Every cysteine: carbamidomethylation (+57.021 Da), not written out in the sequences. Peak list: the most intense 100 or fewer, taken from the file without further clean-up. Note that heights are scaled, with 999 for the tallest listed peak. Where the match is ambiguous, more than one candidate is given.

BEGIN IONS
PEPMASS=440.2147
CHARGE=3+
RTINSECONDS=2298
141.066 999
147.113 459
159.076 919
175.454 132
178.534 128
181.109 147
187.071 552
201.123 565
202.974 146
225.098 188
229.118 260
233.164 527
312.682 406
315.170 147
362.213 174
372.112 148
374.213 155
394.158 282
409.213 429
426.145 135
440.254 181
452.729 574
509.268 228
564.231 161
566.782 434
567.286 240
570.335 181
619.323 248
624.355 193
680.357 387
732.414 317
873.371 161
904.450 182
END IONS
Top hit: GEDLSHADFSLK, 99%
Mods: none | Molecular formula: C57H87N15O21 | Theoretical neutral mass: 1317.6201 Da
Fragment assignments: 147.113 y1, 680.357 y6, 409.213 y7++, 904.450 y8, 452.729 y8++, 509.268 y9++, 566.782 y10++, 187.071 b2, 159.076 a2, 201.123 LS internal, 225.098 SH internal, 229.118 DL internal, 567.286 y10++ iso1

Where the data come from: Conditions of this sample: organism: Escherichia phage; strain: phi296; material: CsCl-purified phage particles; shiga toxin gene: absent. Proteins were proteolysed with trypsin. The instrument in this experiment was Orbitrap Fusion Lumos; ions were fragmented by HCD.